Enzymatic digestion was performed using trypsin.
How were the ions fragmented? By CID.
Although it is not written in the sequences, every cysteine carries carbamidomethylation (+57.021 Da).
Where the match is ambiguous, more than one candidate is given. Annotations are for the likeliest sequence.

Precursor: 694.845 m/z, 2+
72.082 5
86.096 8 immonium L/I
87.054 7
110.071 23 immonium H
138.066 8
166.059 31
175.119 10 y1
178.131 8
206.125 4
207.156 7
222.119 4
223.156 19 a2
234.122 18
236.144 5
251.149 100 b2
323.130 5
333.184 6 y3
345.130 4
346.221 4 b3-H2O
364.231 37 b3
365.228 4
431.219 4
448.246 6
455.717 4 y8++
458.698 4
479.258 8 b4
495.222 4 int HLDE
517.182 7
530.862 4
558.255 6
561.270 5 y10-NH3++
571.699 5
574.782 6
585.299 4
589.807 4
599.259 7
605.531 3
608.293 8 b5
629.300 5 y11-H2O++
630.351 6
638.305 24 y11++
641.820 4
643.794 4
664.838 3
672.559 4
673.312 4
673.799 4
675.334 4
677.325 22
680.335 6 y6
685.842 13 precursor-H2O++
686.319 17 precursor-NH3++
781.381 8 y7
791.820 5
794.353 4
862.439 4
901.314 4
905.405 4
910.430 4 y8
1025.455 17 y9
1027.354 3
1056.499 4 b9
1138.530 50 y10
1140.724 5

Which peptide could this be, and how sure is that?
LHLDETFAEGTR
Conf.: 0.99
Other candidates: none close

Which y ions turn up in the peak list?
y1, y3, y6, y7, y8, y9, y10 and y11.

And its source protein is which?
Enoyl-CoA hydratase (maoC, I3R9Z0), residues 117 to 128 (not unique: other genes encoding it, 1).